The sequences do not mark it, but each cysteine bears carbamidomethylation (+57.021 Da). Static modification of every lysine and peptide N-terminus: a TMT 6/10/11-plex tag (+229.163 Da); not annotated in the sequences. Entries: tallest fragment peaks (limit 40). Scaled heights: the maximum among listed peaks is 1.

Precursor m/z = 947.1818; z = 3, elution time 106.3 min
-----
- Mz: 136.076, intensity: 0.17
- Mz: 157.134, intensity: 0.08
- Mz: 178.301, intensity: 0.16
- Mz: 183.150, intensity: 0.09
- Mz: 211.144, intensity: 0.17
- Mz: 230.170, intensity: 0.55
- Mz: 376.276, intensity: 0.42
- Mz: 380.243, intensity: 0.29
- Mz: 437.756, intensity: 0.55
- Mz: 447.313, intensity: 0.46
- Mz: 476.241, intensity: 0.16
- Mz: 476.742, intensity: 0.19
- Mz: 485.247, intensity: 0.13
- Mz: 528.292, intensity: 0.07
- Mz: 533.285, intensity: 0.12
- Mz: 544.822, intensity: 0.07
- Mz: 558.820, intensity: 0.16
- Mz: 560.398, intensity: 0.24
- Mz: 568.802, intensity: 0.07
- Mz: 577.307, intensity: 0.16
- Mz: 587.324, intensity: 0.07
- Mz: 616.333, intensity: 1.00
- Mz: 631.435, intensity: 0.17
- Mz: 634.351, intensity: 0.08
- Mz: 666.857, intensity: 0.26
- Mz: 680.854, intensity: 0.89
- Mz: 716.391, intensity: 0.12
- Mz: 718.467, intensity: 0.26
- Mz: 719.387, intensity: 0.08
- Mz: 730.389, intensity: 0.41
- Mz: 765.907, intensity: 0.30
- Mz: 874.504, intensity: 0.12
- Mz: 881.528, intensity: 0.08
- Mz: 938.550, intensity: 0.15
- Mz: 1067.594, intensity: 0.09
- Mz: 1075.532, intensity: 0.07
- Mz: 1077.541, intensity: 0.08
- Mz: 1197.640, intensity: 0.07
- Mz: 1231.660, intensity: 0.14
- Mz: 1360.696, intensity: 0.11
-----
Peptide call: GKDDLEDEVALEEGYSALAK, probability 0.99
Modified residues: only the fixed ones | Elemental formula: C116[13C]12H206N25[15N]3O43 | Monoisotopic mass: 2838.5107 Da | Error: +4.5 ppm | Bonds covered: 15 of 19 | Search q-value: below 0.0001 | Protein: Proenkephalin-B (Pdyn, O35852) | Taxon: Mus musculus | Order taken from the database: G1-D3, L5-E6, L11-E12
Assignments: y1 (376.276) | y2 (447.313) | y3 (560.398) | y4 (631.435) | y5 (718.467) | y6 (881.528) | y7 (938.550) | y8 (1067.594) | b3++ (380.243) | b4 (874.504) | b4++ (437.756) | b6++ (558.820) | b7 (1231.660) | b7++ (616.333) | b8 (1360.696) | b8++ (680.854) | b9++ (730.389) | b10++ (765.907) | imm Y (136.076) | cleaved tag (230.170)

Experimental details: The sample under study is from Mus musculus. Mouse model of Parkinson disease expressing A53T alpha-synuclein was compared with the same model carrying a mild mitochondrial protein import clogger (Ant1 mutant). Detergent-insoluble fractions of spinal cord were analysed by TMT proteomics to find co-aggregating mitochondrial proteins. Sample details: material: spinal cord, Triton X-100 insoluble fraction; extract: 0.5% Triton X-100 insoluble fraction. Proteolytic enzyme: trypsin. Instrument used: Orbitrap Fusion Lumos.